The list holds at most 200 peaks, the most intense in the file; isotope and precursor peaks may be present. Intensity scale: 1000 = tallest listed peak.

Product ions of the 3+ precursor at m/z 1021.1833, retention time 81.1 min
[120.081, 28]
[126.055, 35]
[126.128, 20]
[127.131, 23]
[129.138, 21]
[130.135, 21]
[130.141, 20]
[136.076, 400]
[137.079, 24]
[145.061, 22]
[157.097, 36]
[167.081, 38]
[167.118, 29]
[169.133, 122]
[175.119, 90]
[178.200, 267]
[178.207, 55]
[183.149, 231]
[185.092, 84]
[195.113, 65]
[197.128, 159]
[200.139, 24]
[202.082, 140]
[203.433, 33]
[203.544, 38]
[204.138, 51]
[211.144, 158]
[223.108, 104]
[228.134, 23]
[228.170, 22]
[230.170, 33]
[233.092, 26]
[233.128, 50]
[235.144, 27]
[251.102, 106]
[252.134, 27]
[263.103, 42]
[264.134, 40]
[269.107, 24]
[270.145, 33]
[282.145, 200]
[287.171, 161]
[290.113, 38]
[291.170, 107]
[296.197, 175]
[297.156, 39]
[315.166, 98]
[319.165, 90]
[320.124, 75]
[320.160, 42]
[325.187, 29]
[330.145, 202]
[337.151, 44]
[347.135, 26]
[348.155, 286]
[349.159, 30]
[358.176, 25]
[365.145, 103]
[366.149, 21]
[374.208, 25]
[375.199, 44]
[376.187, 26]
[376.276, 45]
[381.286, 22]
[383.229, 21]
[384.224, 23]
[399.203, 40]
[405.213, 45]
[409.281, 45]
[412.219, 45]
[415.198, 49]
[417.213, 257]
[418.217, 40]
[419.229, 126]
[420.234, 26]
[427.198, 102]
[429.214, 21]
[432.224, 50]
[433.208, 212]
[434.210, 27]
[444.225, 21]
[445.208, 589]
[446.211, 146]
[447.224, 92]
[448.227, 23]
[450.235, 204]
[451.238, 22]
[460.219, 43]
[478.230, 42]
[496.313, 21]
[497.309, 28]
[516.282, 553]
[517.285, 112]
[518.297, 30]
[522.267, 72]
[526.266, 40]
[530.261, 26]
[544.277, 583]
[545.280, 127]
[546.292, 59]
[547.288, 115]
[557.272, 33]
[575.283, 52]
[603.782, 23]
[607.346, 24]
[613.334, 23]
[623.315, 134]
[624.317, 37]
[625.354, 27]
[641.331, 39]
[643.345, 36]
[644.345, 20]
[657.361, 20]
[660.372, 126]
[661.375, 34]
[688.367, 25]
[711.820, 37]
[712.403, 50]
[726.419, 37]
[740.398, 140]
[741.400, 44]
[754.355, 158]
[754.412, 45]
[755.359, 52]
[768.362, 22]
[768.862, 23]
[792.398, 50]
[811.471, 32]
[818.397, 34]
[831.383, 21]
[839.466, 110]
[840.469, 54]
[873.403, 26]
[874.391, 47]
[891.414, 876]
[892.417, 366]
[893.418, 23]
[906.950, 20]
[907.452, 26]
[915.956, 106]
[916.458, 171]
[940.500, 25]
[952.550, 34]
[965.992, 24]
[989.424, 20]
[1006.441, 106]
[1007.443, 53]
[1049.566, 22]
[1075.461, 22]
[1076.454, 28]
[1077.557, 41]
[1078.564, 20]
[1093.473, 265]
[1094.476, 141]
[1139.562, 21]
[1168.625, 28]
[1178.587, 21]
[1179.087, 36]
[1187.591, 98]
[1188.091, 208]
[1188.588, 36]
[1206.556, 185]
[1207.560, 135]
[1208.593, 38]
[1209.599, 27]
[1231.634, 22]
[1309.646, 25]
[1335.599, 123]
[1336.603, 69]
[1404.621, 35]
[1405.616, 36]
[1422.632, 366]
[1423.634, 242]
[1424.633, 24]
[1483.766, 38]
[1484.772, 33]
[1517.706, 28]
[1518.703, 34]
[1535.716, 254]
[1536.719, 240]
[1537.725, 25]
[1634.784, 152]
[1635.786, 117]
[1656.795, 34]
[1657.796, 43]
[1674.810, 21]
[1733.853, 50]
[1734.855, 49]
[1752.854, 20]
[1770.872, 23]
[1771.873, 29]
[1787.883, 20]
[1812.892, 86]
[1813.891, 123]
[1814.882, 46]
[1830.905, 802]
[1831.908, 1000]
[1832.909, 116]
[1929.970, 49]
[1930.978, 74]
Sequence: YSGGLPLPPSYVPVVLSELSDHMTFAER - 0.99
Formula: C140H213N33O42S
Theoretical neutral mass: 3060.5267 Da
Precursor mass error: +0.5 ppm
Matched intensity: 70%
From protein: UDP-glucuronosyltransferase (Ugt2b1, Q8R084)
Protein positions: 184-211
Precursor neutral mass: 3060.528 Da
Residues whose order the peaks leave open: Y1-S2, P8-Y11, A26-E27
Fragment assignments: 120.081 [imm F] | 126.128 [reporter ion] | 127.131 [reporter ion] | 129.138 [reporter ion] | 130.135 [reporter ion] | 130.141 [reporter ion] | 136.076 [imm Y] | 137.079 [imm Y+i] | 175.119 [y1] | 202.082 [internal-SGG] | 223.108 [a2] | 228.134 [internal-GGL] | 233.092 [b2-H2O] | 251.102 [b2] | 264.134 [internal-PPS-H2O] | 282.145 [internal-PPS] | 290.113 [b3-H2O] | 296.197 [internal-VPV] | 315.166 [internal-SGGL] | 320.160 [internal-TFA] | 325.187 [internal-GGLP] | 330.145 [internal-PSY-H2O] | 337.151 [a4] | 347.135 [b4-H2O] | 348.155 [internal-PSY] | 349.159 [internal-PSY+i] | 358.176 [y3-NH3] | 365.145 [b4] | 366.149 [b4+i] | 375.199 [y3] | 409.281 [internal-PVVL] | 445.208 [internal-PPSY] | 446.211 [internal-PPSY+i] | 447.224 [internal-PSYV] | 448.227 [internal-PSYV+i] | 450.235 [a5] | 451.238 [a5+i] | 460.219 [b5-H2O] | 478.230 [b5] | 496.313 [internal-PVVLS] | 522.267 [y4] | 544.277 [internal-PPSYV] | 545.280 [internal-PPSYV+i] | 547.288 [a6] | 557.272 [b6-H2O] | 575.283 [b6] | 603.782 [y10(2+)] | 623.315 [y5] | 624.317 [y5+i] | 625.354 [internal-PVVLSE] | 641.331 [internal-PPSYVP] | 643.345 [internal-PSYVPV] | 644.345 [internal-PSYVPV+i] | 660.372 [a7] | 661.375 [a7+i] | 688.367 [b7] | 711.820 [y12(2+)] | 754.355 [y6] | 755.359 [y6+i] | 768.362 [y13(2+)] | 768.862 [y13(2+)+i] | 873.403 [y7-H2O] | 874.391 [y7-NH3] | 891.414 [y7] | 892.417 [y7+i] | 893.418 [y7+2i] | 906.950 [y16-H2O(2+)] | 907.452 [y16-H2O(2+)+i] | 915.956 [y16(2+)] | 916.458 [y16(2+)+i] | 989.424 [y8-NH3] | 1006.441 [y8] | 1007.443 [y8+i] | 1075.461 [y9-H2O] | 1076.454 [y9-NH3] | 1093.473 [y9] | 1094.476 [y9+i] | 1178.587 [y21-H2O(2+)] | 1179.087 [y21-NH3(2+)] | 1187.591 [y21(2+)] | 1188.091 [y21(2+)+i] | 1188.588 [y21(2+)+2i] | 1206.556 [y10] | 1207.560 [y10+i] | 1231.634 [b12] | 1335.599 [y11] | 1336.603 [y11+i] | 1404.621 [y12-H2O] | 1405.616 [y12-NH3] | 1422.632 [y12] | 1423.634 [y12+i] | 1424.633 [y12+2i] | 1517.706 [y13-H2O] | 1518.703 [y13-H2O+i] | 1535.716 [y13] | 1536.719 [y13+i] | 1537.725 [y13+2i] | 1634.784 [y14] | 1635.786 [y14+i] | 1733.853 [y15] | 1734.855 [y15+i] | 1812.892 [y16-H2O] | 1813.891 [y16-NH3] | 1814.882 [y16-NH3+i] | 1830.905 [y16] | 1831.908 [y16+i] | 1832.909 [y16+2i] | 1929.970 [y17] | 1930.978 [y17+i]

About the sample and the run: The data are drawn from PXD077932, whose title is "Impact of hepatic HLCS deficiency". Organism(s): Mus musculus. Conditions of this sample: run type: fraction series; material: liver; genotype: Hlcs floxed; time: 24 h fasted; tmt mix: eGFP-injected control and iCre-injected Hlcs liver knockout; fraction: 6. Cleavage enzyme: trypsin. Spectra were recorded on Orbitrap Fusion Lumos using HCD fragmentation.